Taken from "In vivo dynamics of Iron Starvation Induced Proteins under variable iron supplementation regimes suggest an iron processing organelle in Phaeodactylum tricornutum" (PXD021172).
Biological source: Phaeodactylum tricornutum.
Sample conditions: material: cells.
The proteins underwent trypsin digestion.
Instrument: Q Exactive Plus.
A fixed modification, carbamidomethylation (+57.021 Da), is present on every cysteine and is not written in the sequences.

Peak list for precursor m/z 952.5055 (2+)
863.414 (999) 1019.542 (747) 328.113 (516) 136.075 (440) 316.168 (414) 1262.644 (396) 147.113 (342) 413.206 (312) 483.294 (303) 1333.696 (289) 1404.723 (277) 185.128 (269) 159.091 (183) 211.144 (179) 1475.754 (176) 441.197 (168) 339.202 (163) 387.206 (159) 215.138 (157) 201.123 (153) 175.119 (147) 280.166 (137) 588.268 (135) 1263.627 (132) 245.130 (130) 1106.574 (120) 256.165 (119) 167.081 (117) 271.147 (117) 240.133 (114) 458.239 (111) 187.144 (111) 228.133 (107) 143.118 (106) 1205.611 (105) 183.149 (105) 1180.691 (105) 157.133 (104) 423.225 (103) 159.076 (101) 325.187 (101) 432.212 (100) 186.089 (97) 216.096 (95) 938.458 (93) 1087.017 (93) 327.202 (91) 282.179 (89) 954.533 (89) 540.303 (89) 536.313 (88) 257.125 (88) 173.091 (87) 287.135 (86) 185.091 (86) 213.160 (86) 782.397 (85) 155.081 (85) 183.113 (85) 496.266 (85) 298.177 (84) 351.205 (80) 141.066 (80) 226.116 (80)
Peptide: LAMLAAAGWPLSELFDAK (prob. 99%)
Formula: C89H138N20O24S; Calculated monoisotopic mass: 1902.9914 Da; Share of listed intensity explained: 37%; Bond coverage: 9 of 17; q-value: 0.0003; Observed mass: 1902.996 Da; Residues whose order the peaks leave open: L1-A2, P10-A17
Fragment assignments: y9 at 1019.54; b3 at 316.17; y11 at 1262.64; y1 at 147.11; y12 at 1333.70; y13 at 1404.72; b2 at 185.13; imm W at 159.09; y14 at 1475.75; internal-AMLA at 387.21; y2-NH3 at 201.12; internal-PLS-H2O at 280.17; internal-LAA at 256.17; y10 at 1205.61; a2 at 157.13; internal-LAAA at 327.20; internal-PLSEL at 540.30; internal-PLS at 298.18